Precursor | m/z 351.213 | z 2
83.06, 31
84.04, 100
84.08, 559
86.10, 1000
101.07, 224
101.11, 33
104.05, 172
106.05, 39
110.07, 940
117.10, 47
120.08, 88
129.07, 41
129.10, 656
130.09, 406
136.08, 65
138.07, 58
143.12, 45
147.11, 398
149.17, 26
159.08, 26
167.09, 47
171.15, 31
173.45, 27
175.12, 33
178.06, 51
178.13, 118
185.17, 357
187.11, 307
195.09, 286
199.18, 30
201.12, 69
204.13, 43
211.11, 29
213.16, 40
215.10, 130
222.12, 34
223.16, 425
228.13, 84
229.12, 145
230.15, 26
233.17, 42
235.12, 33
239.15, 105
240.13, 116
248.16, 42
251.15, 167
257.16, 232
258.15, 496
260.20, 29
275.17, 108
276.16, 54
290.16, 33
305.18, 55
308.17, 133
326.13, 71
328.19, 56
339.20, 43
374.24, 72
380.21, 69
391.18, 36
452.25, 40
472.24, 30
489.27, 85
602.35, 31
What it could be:
1. VLN[+0.9840]GIGK (prob. 90%)
2. VIN[+0.9840]GLGK (prob. 5%)
The sequence fits with Ile and with Leu.
Elemental formula: C31H56N8O10
Bonds covered: 5 of 6
Peak annotations (first sequence): y1 at 147.11; y2 at 204.13; y4 at 374.24; y5 at 489.27; y6 at 602.35; b2 at 213.16; b3 at 328.19; y1-H2O at 129.10; y1-NH3 at 130.09; y2-NH3 at 187.11; y5-NH3 at 472.24; a2 at 185.17; internal-GIG at 228.13; K-NH3 immonium at 84.08; L/I immonium at 86.10; K immonium at 101.11

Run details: The sample originates from Fusobacterium nucleatum subsp. nucleatum ATCC 23726. Sample details: strain: ATCC 23726; material: cells; genome: NZ_CP028109.1. Proteolysis was carried out with trypsin. Fragment spectra were generated by HCD and measured on Orbitrap Fusion.